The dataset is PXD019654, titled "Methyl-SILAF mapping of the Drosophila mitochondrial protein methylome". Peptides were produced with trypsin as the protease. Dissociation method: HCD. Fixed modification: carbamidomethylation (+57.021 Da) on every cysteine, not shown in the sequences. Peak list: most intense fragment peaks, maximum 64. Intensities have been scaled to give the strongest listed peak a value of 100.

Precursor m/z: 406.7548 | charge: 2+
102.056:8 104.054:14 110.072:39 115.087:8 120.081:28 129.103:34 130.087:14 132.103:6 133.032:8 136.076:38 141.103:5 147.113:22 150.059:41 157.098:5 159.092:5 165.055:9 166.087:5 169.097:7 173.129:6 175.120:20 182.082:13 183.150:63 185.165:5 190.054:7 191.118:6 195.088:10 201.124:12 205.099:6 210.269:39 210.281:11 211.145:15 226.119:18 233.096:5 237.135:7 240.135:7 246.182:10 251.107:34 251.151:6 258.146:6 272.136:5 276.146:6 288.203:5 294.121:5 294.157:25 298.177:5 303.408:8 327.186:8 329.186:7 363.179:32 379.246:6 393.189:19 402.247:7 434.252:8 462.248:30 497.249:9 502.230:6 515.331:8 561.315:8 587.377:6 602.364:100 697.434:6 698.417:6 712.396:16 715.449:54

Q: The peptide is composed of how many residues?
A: Number of residues: 7.

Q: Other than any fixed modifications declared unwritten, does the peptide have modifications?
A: No reportable modification.

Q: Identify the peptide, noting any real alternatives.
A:
1. PLSLLNR, probable, 95%

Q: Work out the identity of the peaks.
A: 175.120 is y1, 183.150 is a2, 211.145 is b2, 272.136 is y2-NH3, 298.177 is b3, 402.247 is y3, 515.331 is y4, 602.364 is y5, 697.434 is y6-H2O, 698.417 is y6-NH3, 715.449 is y6

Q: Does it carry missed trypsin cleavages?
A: None were missed.